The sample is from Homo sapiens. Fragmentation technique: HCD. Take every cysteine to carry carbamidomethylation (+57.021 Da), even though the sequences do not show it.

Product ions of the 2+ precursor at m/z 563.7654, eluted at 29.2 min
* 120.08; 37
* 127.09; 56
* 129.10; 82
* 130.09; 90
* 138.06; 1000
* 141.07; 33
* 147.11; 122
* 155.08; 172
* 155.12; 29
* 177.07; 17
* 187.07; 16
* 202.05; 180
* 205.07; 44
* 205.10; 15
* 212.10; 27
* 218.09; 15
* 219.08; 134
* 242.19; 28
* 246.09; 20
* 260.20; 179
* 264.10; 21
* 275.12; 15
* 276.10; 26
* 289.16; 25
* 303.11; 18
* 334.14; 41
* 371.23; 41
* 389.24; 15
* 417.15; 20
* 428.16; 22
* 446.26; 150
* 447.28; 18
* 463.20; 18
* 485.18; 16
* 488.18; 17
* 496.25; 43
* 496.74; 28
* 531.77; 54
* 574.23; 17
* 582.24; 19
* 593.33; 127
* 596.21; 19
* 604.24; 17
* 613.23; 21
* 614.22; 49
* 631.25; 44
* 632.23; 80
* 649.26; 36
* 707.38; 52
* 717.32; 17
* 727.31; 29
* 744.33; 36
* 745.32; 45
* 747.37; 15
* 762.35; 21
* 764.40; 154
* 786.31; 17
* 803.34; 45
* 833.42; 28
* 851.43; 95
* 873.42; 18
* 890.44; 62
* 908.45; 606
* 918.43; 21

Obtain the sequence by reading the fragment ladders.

Converting the precursor at m/z 563.7654 (2+) to neutral mass gives 1125.516 Da.

y series, read from the C-terminus, beginning at water plus a proton (19.018):
y1 147.11: +128.09 = K
y2 260.20: +113.09 = L/I
y3 389.24: +129.04 = E
y4 446.26: +57.02 = G
y5 593.33: +147.07 = F
y6 707.38: +114.05 = N
y7 764.40: +57.02 = G
y8 851.43: +87.03 = S
y9 908.45: +57.02 = G
Whole peptide (MH+) minus the last y ion: 218.07 = possibly A + M(+15.99), or M + S

The b ladder begins at 1.007 (a proton) and is read from the N-terminus:
b2 219.08: +218.07 = possibly A + M(+15.99), or M + S
b3 276.10: +57.02 = G

These singly charged ions give only part of the sequence: [gap 218.07]GSGNFGELK. Read L as L or I.

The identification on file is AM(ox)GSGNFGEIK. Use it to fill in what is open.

Gap 218.07 -> AM(ox) (218.073)
Peptide mass: 1125.512 Da (calculated).

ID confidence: confident, 99%
Peak identities: 120.08 is Imm-F, 129.10 is y1-H2O, 130.09 is y1-NH3, 147.11 is y1, 155.08 is b2-CH4SO, 177.07 is int M(ox)G-CO, 187.07 is int GE, 205.07 is int M(ox)G, 205.10 is int FG, 212.10 is b3-CH4SO, 219.08 is b2, 242.19 is y2-H2O, 260.20 is y2, 276.10 is b3, 334.14 is int FGE, 371.23 is y3-H2O, 389.24 is y3, 446.26 is y4, 531.77 is precursor-CH4SO 2+, 593.33 is y5, 707.38 is y6, 747.37 is y7-NH3, 764.40 is y7, 803.34 is b9-CH4SO, 833.42 is y8-H2O, 851.43 is y8, 890.44 is y9-H2O, 908.45 is y9